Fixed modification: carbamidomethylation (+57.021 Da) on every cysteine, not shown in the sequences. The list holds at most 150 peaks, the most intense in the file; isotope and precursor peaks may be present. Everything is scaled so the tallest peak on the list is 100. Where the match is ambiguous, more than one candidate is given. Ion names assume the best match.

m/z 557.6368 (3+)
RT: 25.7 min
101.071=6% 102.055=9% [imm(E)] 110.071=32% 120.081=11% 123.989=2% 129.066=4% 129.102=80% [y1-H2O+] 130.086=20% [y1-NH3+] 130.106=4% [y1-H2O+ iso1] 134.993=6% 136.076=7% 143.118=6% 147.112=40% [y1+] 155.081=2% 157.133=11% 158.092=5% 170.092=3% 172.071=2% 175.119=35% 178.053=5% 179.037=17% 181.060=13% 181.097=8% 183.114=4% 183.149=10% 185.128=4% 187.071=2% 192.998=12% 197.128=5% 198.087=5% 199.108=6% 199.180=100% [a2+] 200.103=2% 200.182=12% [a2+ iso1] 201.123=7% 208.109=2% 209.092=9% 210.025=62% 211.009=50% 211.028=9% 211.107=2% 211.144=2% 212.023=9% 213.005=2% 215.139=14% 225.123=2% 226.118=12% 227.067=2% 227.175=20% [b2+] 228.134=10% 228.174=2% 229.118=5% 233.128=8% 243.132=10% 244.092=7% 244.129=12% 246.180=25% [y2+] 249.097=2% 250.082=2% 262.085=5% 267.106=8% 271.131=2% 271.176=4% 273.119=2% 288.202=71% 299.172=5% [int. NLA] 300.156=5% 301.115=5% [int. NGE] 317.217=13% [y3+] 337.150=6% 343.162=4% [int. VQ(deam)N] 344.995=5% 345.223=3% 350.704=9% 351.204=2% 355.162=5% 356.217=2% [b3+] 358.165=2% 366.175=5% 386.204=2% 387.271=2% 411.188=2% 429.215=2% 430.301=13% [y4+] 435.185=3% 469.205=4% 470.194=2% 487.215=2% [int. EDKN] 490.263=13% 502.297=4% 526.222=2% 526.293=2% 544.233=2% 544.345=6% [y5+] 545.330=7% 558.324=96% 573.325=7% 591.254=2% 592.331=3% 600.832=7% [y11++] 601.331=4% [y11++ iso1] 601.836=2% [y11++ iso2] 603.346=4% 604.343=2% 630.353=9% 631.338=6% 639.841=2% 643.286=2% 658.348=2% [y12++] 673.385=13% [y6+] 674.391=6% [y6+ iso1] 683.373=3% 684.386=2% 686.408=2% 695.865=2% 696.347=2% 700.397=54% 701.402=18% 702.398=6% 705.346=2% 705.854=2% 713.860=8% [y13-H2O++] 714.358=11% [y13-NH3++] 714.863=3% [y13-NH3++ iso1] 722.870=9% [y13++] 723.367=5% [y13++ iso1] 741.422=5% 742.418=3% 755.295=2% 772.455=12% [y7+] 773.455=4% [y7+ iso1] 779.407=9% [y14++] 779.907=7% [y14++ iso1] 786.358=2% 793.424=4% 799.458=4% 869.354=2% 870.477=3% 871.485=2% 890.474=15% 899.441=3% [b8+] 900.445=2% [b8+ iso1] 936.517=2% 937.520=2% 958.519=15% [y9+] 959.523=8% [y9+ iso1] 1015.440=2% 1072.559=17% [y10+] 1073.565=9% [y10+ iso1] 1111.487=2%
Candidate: LLEDKNGEVQ(deam)NLAVK
Confidence in the match: weak
Other candidates: LLEDKNGEVQN(deam)LAVK - weak
Precursor neutral mass: 1669.889 Da

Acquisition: The sample was sourced from Homo sapiens. Experimental condition: run type: fraction series; material: post-mortem brain tissue; clinical group: dementia; fraction: ERLIC fraction 06. Peptides were produced with trypsin as the protease. MS/MS fragmentation: HCD.